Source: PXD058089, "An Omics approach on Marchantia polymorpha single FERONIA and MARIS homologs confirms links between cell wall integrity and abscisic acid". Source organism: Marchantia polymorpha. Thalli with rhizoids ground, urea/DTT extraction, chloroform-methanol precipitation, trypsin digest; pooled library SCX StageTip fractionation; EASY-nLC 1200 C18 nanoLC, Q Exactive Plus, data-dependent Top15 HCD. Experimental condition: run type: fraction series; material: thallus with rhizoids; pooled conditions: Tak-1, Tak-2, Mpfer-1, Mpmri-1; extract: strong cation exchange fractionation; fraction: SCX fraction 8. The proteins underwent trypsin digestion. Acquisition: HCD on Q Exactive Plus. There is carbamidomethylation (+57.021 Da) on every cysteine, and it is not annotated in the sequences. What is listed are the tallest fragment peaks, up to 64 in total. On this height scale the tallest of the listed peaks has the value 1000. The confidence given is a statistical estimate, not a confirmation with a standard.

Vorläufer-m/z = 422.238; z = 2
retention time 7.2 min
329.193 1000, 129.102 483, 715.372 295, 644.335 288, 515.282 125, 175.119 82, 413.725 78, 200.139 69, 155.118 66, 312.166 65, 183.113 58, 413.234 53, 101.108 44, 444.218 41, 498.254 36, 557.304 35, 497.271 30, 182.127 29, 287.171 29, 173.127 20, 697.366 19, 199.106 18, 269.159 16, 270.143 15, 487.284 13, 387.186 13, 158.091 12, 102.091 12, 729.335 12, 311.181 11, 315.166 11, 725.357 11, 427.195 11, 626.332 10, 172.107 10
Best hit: KASIDPGR, probability 0.99
Mods: none
Molecular formula: C35H62N12O12
Bond coverage: 6 of 7
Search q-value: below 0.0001
Neutral mass: 842.461 Da
Annotation: 175.119 = y1, 329.193 = y3, 444.218 = y4, 557.304 = y5, 644.335 = y6, 715.372 = y7, 200.139 = b2, 287.171 = b3, 515.282 = b5, 158.091 = y1-17, 311.181 = y3-18, 312.166 = y3-17, 427.195 = y4-17, 697.366 = y7-18, 182.127 = b2-18, 183.113 = b2-17, 269.159 = b3-18, 270.143 = b3-17, 497.271 = b5-18, 498.254 = b5-17, 101.108 = a1, 487.284 = a5, 413.234 = precursor-18(2+), 413.725 = precursor-17(2+), 387.186 = int. ASID